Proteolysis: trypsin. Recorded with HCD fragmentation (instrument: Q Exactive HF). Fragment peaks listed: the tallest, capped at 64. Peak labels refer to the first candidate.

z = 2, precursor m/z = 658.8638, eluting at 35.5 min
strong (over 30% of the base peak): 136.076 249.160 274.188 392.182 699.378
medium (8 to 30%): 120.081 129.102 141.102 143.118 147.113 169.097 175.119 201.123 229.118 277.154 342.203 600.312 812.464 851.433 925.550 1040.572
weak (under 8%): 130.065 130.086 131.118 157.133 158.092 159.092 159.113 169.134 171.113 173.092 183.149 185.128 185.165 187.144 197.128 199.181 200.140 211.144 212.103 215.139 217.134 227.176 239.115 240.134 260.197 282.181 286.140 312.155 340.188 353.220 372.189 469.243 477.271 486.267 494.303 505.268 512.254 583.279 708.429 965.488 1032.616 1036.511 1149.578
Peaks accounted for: 136.076: Imm-Y, 158.092: y1-NH3, 175.119: y1, 199.181: int LI-CO, 201.123: int LD-CO, 212.103: int NP, 227.176: int LI, 229.118: int LD, 249.160: a2, 274.188: y2, 277.154: b2, 312.155: int PDV, 342.203: int LDL, 372.189: y3-NH3, 392.182: b3, 469.243: y4-NH3, 477.271: a4, 486.267: y4, 505.268: b4, 583.279: y5-NH3, 600.312: y5, 699.378: y6, 812.464: y7, 925.550: y8, 1040.572: y9
Ranked matches: {"YLDLIVNPDVR": "99%"}
Mods: none
Molecular formula: C60H97N15O18
Theoretical neutral mass: 1315.7136 Da
Cleavages seen: 8 of 10
Precursor neutral mass: 1315.713 Da